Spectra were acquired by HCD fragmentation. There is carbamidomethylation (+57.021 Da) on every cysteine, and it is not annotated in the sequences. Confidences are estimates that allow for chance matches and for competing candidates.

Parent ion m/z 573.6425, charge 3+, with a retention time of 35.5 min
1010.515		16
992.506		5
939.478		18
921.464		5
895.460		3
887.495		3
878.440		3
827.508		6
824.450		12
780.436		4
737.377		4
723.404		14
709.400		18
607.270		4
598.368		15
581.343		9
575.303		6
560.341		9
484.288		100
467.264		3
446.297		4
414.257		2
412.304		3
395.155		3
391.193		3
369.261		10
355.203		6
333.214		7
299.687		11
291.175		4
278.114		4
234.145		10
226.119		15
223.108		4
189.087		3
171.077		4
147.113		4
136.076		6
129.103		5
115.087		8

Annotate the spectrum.
y1-H2O	129.103
imm. Y	136.076
y1	147.113
internal PQ	226.119
y2	234.145
internal YN	278.114
b5²⁺	291.175
y3	333.214
b6²⁺	355.203
b3	369.261
y4	446.297
b4-NH3	467.264
b4	484.288
y5	560.341
b5	581.343
b6	709.400
y6	723.404
b7	780.436
y7	824.450
b8-NH3	878.440
b8	895.460
y8-H2O	921.464
y8	939.478
y9-H2O	992.506
y9	1010.515

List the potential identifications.
RVIDPQADTYNLVSK (confidence 99%)

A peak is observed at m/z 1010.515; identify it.
m/z 1010.515 corresponds to y9, i.e. the last 9 residues (ADTYNLVSK), charge 1+.

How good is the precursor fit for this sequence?
A theoretical m/z of 573.6406 puts the error at +3.4 ppm.

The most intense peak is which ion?
The peak at m/z 484.288 is b4: the first 4 residues (RVID), charge 1+.